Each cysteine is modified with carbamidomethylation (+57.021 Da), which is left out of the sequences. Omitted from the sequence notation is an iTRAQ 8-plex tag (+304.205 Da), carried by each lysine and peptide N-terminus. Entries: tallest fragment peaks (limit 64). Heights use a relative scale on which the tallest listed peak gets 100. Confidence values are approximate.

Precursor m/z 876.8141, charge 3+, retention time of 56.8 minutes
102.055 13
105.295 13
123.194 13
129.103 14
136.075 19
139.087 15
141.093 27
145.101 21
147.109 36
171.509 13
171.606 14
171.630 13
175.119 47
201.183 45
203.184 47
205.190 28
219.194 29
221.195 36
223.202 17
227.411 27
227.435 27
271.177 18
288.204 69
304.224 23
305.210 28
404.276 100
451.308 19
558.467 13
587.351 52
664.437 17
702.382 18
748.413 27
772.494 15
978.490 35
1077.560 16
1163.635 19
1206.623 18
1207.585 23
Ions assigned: y1 +R at 175.119; y2 +I at 288.204; y5 +AVE at 587.351; y6 +D at 702.382; y8 +FE at 978.490; y9 +V at 1077.560; b1 +V at 404.276; b4 +TQD at 748.413; y2-NH3 at 271.177; immonium E at 102.055; cleaved tag at 305.210
First choice: VTQDELKEVFEDAVEIR [almost certain]
Mods: only the fixed ones
Monoisotopic mass: 2627.4268 Da
Precursor mass error: -2.4 ppm
Backbone bonds with an ion: 8 of 16
Residues whose order the peaks leave open: T2-D4, E5-E8, F10-E11, A13-E15

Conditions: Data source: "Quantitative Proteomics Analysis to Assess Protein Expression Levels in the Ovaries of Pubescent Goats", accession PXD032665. Sample species: Capra hircus. The sample: strain: Anhui white goat; material: ovary; itraq mix: prepubertal and pubertal ovaries. Digestion enzyme: trypsin. Data were collected on Q Exactive HF.